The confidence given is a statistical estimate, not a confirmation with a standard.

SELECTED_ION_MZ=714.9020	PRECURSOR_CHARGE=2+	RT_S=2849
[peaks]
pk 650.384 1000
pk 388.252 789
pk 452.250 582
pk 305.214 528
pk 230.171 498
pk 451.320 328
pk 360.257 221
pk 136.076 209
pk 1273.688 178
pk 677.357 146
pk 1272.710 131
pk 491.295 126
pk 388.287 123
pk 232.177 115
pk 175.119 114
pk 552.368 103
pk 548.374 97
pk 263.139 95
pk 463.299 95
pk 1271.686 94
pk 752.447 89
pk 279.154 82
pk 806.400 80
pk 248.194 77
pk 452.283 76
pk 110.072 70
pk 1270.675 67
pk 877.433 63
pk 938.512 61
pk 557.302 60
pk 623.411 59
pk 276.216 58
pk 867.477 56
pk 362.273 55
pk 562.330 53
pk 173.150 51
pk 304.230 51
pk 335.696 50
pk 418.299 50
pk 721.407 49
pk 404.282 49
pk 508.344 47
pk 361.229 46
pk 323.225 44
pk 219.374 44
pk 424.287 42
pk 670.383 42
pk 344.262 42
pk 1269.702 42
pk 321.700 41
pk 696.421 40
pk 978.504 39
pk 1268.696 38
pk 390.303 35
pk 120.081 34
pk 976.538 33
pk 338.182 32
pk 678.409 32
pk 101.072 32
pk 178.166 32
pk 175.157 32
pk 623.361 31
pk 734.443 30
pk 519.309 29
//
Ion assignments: 451.320 = y1 +K(tmtpro), 552.368 = y2 +T, 623.411 = y3 +A, 752.447 = y4 +E, 867.477 = y5 +D, 938.512 = y6 +A, 491.295 = b1 +(tmtpro)-W, 562.330 = b2 +A, 677.357 = b3 +D, 806.400 = b4 +E, 877.433 = b5 +A, 734.443 = y4-H2O, 463.299 = a1, 305.214 = cleaved tag
Interpretation: (tmtpro)-WADEATK(tmtpro)
Est. probability: 0.98
Modifications: a TMTpro tag on the N-terminus and a TMTpro tag on K7
Theoretical neutral mass: 1427.7906 Da
Precursor error: -0.8 ppm
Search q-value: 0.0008

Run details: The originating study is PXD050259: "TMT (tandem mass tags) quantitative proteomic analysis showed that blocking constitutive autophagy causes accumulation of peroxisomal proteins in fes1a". The sample comes from Arabidopsis thaliana. Recorded for this sample: material: seedlings; medium: MS solid medium. The protease used was trypsin. Mass spectrometer Q Exactive HF, fragmentation HCD.